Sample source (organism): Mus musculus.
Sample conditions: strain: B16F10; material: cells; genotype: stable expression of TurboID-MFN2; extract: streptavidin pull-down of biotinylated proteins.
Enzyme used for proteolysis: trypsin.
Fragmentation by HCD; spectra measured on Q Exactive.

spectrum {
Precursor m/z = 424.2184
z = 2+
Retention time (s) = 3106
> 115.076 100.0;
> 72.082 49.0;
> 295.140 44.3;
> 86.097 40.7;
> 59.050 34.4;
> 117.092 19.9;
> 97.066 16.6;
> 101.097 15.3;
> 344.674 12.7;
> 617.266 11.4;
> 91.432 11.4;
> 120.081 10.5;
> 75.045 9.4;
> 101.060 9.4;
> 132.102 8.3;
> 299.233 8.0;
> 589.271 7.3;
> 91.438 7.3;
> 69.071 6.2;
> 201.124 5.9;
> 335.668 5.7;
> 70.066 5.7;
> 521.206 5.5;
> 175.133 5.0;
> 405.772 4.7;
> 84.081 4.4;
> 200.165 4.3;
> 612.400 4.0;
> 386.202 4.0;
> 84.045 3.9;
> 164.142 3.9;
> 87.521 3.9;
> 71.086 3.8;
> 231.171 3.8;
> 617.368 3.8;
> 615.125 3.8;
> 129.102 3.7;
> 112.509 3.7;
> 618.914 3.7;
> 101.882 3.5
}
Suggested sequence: (-17.03)-QRFSDVL (0.80)
Observed mass: 846.422 Da
Peak annotations: 72.082 imm(V); 84.045 a1; 86.097 imm(L/I); 120.081 imm(F); 132.102 y1; 231.171 y2; 589.271 a5; 617.266 b5